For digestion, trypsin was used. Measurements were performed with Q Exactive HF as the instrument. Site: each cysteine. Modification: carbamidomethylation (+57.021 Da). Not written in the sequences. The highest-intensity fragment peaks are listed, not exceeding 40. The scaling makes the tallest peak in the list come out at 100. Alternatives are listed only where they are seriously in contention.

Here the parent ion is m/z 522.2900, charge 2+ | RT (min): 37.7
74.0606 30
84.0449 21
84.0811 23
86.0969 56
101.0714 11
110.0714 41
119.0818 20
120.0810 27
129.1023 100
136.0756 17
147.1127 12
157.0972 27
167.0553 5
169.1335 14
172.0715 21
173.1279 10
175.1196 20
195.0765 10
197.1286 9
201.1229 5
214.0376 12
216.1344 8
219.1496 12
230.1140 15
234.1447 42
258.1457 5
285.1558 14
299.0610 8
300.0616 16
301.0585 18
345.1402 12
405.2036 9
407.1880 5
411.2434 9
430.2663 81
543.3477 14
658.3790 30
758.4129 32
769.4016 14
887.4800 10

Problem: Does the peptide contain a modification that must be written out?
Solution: None.

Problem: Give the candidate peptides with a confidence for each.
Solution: GVTQDIPVSK (almost certain, 99%)

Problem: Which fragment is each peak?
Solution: 147.1127: y1, 234.1447: y2, 430.2663: y4, 543.3477: y5, 658.3790: y6, 887.4800: y8, 157.0972: b2, 258.1457: b3, 216.1344: y2-H2O, 769.4016: y7-NH3, 129.1023: a2, 169.1335: internal-PV-CO, 173.1279: internal-VT-CO, 197.1286: internal-PV, 201.1229: internal-VT, 230.1140: internal-TQ, 345.1402: internal-TQD, 74.0606: Imm-T, 84.0449: Imm-Q-NH3, 84.0811: Imm-K-NH3, 86.0969: Imm-L/I, 101.0714: Imm-Q

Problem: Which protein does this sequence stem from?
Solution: Uncharacterized protein (DPMN_118122, A0A9D4JN80), residues 1194 to 1203.

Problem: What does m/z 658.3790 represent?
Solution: At m/z 658.3790: y6, corresponding to the last 6 residues (DIPVSK), charge 1+.

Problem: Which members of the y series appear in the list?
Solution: y1, y2, y4, y5, y6 and y8.

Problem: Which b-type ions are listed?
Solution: b2 and b3.